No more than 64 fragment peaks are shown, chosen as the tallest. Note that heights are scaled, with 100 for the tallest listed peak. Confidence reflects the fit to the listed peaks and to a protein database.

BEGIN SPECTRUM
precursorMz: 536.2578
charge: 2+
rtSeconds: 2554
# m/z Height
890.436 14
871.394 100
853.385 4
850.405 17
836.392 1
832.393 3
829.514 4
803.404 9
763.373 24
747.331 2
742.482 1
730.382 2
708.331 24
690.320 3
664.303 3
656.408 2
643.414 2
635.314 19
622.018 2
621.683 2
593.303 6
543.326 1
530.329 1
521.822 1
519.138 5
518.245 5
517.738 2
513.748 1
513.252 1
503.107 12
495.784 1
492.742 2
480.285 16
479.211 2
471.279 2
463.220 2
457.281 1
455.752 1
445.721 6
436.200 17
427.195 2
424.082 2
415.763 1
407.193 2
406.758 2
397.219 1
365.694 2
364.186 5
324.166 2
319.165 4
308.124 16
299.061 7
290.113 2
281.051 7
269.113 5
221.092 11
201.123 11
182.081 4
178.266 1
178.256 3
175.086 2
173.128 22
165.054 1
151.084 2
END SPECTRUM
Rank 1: SLYDRPASY
Probability: 0.99
Mods: none; Formula: C48H70N12O16; Precursor error: -2.1 ppm; Backbone bonds with an ion: 7 of 8; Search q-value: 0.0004; Protein: Platelet-derived growth factor receptor alpha (PDGFRA, P16234); Position in protein: 760-768; Protein's organism: Homo sapiens
Matched peaks: 173.128 [a2], 182.081 [y1], 201.123 [b2], 269.113 [y2], 364.186 [b3], 427.195 [y7-H2O²⁺], 436.200 [y7²⁺], 445.721 [b8²⁺], 479.211 [b4], 492.742 [y8²⁺], 593.303 [y5], 635.314 [b5], 690.320 [y6-H2O], 708.331 [y6], 803.404 [b7], 853.385 [y7-H2O], 871.394 [y7], 890.436 [b8]

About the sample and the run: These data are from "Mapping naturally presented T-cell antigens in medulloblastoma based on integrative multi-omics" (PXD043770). Taxon: Homo sapiens. Sample details: material: brain tumor tissue; clinical group: medulloblastoma; extract: HLA class I immunoprecipitation (W6/32). The peptides were measured without protease digestion. Tandem mass spectra were obtained on Orbitrap Fusion Lumos by means of CID fragmentation.